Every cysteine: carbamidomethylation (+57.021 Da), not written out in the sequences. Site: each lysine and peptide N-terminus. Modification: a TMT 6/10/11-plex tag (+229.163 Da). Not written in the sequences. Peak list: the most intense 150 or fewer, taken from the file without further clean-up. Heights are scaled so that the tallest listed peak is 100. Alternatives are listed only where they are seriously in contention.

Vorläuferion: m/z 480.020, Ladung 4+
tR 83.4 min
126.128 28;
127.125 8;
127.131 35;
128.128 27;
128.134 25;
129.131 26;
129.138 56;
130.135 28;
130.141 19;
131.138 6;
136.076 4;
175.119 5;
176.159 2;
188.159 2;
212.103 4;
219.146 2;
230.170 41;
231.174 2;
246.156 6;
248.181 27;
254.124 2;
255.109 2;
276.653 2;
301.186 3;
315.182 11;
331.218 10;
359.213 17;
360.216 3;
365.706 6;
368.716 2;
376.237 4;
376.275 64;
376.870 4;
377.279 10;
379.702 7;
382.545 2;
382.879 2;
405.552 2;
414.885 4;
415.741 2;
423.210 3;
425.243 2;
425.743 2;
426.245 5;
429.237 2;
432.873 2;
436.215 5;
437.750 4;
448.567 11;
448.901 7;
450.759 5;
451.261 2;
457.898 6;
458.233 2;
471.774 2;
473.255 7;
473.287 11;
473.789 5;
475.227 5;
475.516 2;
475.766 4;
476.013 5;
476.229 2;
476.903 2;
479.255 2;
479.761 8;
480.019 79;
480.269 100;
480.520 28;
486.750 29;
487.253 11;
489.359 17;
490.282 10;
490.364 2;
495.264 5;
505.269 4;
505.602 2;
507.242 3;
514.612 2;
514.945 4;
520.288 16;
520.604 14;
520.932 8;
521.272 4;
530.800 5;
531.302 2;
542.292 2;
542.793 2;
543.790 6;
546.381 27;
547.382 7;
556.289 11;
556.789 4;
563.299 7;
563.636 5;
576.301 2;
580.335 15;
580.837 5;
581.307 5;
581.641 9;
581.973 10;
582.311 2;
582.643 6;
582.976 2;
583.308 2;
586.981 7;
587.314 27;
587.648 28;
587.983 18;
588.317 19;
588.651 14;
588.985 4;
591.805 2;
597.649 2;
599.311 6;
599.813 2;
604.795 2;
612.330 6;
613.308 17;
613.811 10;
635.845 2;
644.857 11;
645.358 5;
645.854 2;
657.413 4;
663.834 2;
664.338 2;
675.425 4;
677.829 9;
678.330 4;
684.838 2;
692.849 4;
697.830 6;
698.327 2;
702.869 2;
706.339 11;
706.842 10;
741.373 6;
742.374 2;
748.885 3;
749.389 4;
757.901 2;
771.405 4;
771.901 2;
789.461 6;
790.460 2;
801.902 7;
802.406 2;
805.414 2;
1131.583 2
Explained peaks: 376.275 y(1) +K; 489.359 y(2) +L; 546.381 y(3) +G; 675.425 y(4) +E; 789.461 y(5) +N; 473.287 y(6)^2+ +R; 530.800 y(7)^2+ +D; 580.335 y(8)^2+ +V; 644.857 y(9)^2+ +E; 520.288 y(11)^3+ +NR; 359.213 b(1) +E; 473.255 b(2) +N; 315.182 b(3)^2+ +R; 379.702 b(4)^2+ +E; 429.237 b(5)^2+ +V; 486.750 b(6)^2+ +D; 376.870 b(7)^3+ +R; 414.885 b(8)^3+ +N; 457.898 b(9)^3+ +E; 476.903 b(10)^3+ +G; 657.413 y(4)-18; 635.845 y(9)-18^2+; 612.330 b(3)-17; 741.373 b(4)-17; 556.289 b(7)-17^2+; 613.308 b(8)-17^2+; 677.829 b(9)-17^2+; 706.339 b(10)-17^2+; 331.218 a(1); 475.516 precursor-18^4+; 475.766 precursor-17^4+; 480.019 precursor^4+; 230.170 cleaved tag; 126.128 tag reporter; 127.125 tag reporter; 127.131 tag reporter; 128.128 tag reporter; 128.134 tag reporter; 129.131 tag reporter; 129.138 tag reporter; 130.135 tag reporter; 130.141 tag reporter; 131.138 tag reporter; 231.174 cleaved tag M+1; 360.216 b(1) M+1; 377.279 y(1) M+1; 458.233 b(9)^3+ M+1; 473.789 y(6)^2+ M+1; 476.013 precursor-17^4+ M+1; 480.269 precursor^4+ M+1; 480.520 precursor^4+ M+2; 487.253 b(6)^2+ M+1; 490.364 y(2) M+1; 531.302 y(7)^2+ M+1; 547.382 y(3) M+1; 556.789 b(7)-17^2+ M+1; 580.837 y(8)^2+ M+1; 613.811 b(8)-17^2+ M+1; 645.358 y(9)^2+ M+1; 645.854 y(9)^2+ M+2; 678.330 b(9)-17^2+ M+1; 706.842 b(10)-17^2+ M+1; 742.374 b(4)-17 M+1; 790.460 y(5) M+1
Plausible peptides: {"ENREVDRNEGLK": "99%"}
Elemental formula: C74[13C]8H139N23[15N]2O27; Theoretical neutral mass: 1916.0481 Da; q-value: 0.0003; From protein: Ras-related protein Rab-18 (RAB18, Q9NP72); Precursor neutral mass: 1916.051 Da; Order not fixed by the main ion series: none

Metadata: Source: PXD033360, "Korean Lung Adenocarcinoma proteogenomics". Sample from Homo sapiens. Sample conditions: material: lung tissue; clinical group: never-smoker lung adenocarcinoma without EGFR or ALK alteration; extract: tryptic peptides, high-pH reversed-phase fraction, global proteome; fraction: 18. The proteins underwent trypsin digestion. Spectra were recorded on Q Exactive using HCD fragmentation.